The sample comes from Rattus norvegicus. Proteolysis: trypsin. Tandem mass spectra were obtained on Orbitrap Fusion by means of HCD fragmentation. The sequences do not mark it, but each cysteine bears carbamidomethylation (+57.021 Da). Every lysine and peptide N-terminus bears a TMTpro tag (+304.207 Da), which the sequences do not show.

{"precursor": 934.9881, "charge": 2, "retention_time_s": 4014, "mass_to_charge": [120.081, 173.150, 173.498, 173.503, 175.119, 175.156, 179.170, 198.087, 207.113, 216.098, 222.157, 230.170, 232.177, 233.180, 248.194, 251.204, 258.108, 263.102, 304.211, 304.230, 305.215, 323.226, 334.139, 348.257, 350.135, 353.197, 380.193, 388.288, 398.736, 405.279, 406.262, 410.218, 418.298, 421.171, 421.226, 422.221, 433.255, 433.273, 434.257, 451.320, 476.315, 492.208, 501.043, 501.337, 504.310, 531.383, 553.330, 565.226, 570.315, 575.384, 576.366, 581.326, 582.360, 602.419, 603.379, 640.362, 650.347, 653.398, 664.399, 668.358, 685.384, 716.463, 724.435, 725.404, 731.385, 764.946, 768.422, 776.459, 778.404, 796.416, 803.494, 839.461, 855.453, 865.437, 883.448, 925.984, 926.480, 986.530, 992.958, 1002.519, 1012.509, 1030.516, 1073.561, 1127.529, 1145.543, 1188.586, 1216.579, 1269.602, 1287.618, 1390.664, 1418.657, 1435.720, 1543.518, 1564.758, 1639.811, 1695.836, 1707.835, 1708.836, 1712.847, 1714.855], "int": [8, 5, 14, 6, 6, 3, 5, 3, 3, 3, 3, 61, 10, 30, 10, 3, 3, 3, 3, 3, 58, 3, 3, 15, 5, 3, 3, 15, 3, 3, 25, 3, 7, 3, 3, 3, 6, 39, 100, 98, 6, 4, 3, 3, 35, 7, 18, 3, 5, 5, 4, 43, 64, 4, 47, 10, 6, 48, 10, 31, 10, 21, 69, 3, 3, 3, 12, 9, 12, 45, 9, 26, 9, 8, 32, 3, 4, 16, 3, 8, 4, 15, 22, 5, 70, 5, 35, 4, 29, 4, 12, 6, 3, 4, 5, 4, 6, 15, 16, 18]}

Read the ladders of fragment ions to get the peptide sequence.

The uncharged mass of the precursor at m/z 934.9881 (2+) is 1867.962 Da.

From a start of water plus a proton (19.018), the y ions read from the C-terminal end:
y1 451.320: +432.302 = K(+304.21)
y2 582.360: +131.040 = M
y3 653.398: +71.038 = A
y4 724.435: +71.037 = A
y5 839.461: +115.026 = D
y6 986.530: +147.069 = F
y7 1073.561: +87.031 = S
y? 1435.720: +362.159 = an unread stretch
End of the y ladder to MH+: 433.25 = E with the terminal +304.21

From the N-terminus, the b series, with one proton (1.007) as its origin:
b1 434.257: +433.250 = E with the terminal +304.21
b2 581.326: +147.069 = F
b3 668.358: +87.032 = S
b4 796.416: +128.058 = Q
b5 883.448: +87.032 = S
b6 1030.516: +147.068 = F
b7 1145.543: +115.027 = D
b8 1216.579: +71.036 = A
b9 1287.618: +71.039 = A
b10 1418.657: +131.039 = M
Final b -> MH+ less water: 432.30 = K(+304.21)

The spectrum is assigned to EFSQSFDAAMK, calculated mass 1867.964 Da.

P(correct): 99%
What each peak is:
434.257 → b1+
451.320 → y1+
1145.543 → b7+
724.435 → y4+
582.360 → y2+
305.215 → intact tag
653.398 → y3+
796.416 → b4+
581.326 → b2+
1216.579 → b8+
883.448 → b5+
668.358 → b3+
1287.618 → b9+
839.461 → y5+
406.262 → a1+
1073.561 → y7+
553.330 → a2+
986.530 → y6+
1030.516 → b6+
1418.657 → b10+
778.404 → b4-H2O+
768.422 → a4+
640.362 → a3+
855.453 → a5+
865.437 → b5-H2O+
120.081 → imm F
1002.519 → a6+
1435.720 → y10+
650.347 → b3-H2O+
1127.529 → b7-H2O+
1188.586 → a8+
350.135 → int. SFD
1390.664 → a10+
1269.602 → b9-H2O+
926.480 → prec-NH3++
1012.509 → b6-H2O+
216.098 → int. SQ
925.984 → prec-H2O++
263.102 → int. FD
198.087 → int. SQ-H2O
421.171 → int. SFDA
334.139 → int. FDA
258.108 → int. DAA